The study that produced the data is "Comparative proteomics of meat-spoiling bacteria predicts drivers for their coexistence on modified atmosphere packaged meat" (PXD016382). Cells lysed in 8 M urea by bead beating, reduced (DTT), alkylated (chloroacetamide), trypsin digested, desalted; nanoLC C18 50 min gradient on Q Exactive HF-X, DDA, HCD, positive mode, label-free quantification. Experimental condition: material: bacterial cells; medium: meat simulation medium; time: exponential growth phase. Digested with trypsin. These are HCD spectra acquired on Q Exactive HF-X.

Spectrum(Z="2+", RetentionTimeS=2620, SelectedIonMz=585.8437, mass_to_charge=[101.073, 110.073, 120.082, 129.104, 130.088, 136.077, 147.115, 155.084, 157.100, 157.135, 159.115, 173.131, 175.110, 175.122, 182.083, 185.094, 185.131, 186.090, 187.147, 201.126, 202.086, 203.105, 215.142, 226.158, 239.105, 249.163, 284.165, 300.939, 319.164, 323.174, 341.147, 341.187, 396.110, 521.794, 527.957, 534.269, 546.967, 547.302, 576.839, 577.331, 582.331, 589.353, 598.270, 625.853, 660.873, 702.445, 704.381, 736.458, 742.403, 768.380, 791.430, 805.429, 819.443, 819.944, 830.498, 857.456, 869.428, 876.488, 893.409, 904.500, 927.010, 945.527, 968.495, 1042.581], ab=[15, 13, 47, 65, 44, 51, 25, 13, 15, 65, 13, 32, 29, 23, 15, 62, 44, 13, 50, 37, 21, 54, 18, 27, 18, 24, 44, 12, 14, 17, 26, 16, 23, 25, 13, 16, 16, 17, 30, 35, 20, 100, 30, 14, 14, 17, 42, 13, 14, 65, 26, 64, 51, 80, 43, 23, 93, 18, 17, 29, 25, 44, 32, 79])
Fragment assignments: 101.07: imm(Q), 120.08: imm(F), 175.12: y1, 226.16: b2, 323.17: b3-H2O, 341.15: int. PDQ, 341.19: b3, 521.79: y9(2+), 576.84: parent-H2O(2+), 577.33: parent-NH3(2+), 582.33: b5, 589.35: y5, 702.45: y6, 830.50: y7, 945.53: y8, 1042.58: y9
Proposed sequence: KPDQIPGIFR (prob. 99%)
Modified residues: none | Explained intensity: 27% | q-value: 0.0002 | Neutral mass: 1169.673 Da | Residues whose order the peaks leave open: P6-F9